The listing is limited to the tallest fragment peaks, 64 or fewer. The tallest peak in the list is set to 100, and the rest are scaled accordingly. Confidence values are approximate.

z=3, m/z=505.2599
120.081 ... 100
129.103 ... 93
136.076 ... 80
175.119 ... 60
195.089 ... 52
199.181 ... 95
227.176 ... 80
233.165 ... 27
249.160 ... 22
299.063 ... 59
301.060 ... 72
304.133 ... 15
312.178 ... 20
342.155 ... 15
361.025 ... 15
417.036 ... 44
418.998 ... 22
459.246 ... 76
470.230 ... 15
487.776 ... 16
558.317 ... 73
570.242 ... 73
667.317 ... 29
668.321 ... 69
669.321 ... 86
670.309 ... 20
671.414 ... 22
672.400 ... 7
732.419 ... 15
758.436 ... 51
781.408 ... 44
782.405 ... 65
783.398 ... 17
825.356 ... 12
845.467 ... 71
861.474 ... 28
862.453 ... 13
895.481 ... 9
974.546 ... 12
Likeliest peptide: GHFNNVSSLVFHR
ID confidence: almost certain
Other possibilities: none found
Elemental formula: C68H100N22O18 | Calculated monoisotopic mass: 1512.7586 Da | Error: -0.5 ppm | Share of listed intensity explained: 41% | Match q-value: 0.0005 | Measured neutral mass: 1512.758 Da | Stretches of unproven order: G1-H2, S8-L9
Ion assignments:
immonium F: 120.081
y1: 175.119
b2: 195.089
y2: 312.178
b3: 342.155
y3: 459.246
y4: 558.317
b5: 570.242
b6: 669.321
y6: 758.436
b8-H2O: 825.356
y7: 845.467

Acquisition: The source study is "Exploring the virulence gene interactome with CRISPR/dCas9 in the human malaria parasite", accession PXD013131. Material from Plasmodium falciparum 3D7 was analysed. Conditions of this sample: strain: 3D7. Enzyme used for proteolysis: trypsin. Peptides were fragmented with HCD and the spectra were recorded on Q Exactive HF-X.